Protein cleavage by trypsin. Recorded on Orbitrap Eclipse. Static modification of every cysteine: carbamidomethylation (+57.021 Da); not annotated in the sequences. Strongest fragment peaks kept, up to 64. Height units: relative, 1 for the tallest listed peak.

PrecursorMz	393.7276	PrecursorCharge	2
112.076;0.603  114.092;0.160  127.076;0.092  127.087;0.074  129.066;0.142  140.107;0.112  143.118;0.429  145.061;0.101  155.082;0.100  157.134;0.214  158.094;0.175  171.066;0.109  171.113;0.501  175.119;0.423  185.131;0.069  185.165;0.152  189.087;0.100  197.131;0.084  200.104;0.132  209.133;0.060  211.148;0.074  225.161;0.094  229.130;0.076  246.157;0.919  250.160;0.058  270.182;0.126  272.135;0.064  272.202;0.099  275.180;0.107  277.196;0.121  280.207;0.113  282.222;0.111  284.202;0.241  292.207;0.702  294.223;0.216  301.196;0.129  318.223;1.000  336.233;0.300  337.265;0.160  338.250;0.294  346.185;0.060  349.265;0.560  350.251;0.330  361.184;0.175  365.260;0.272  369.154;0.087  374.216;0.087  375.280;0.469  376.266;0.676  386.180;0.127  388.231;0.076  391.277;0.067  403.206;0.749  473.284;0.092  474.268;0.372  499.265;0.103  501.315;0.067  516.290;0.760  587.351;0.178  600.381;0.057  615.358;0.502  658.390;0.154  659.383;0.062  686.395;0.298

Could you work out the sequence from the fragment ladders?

Since the precursor at m/z 393.7276 has charge 2+, its neutral mass is 785.441 Da.

The y series goes from the C-terminus, and its starting value is water plus a proton (19.018):
y1 175.119: +156.101 = R
y2 246.157: +71.038 = A
y3 361.184: +115.027 = D
y4 474.268: +113.084 = L/I
y5 587.351: +113.083 = L/I
y6 658.390: +71.039 = A
From the last y ion to the whole peptide (MH+): 128.06 = a gap consistent with Q, or A + G

b series from the N-terminal end, starting value H+ (1.007):
b(n) 129.066: +128.059 = a gap consistent with Q, or A + G
b(n) 200.104: +71.038 = A

From these steps alone: [gap 128.059]ALLDAR. L = Leu or Ile.

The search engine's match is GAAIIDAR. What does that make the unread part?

128.059 Da is GA, whose residues add up to 128.059.
Calculated mass 785.440 Da; observed 785.441 Da.

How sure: 99%
Marked peaks:
175.12	y1
246.16	y2
361.18	y3
474.27	y4
587.35	y5
658.39	y6
129.07	b2
200.10	b3
158.09	y1-NH3
229.13	y2-NH3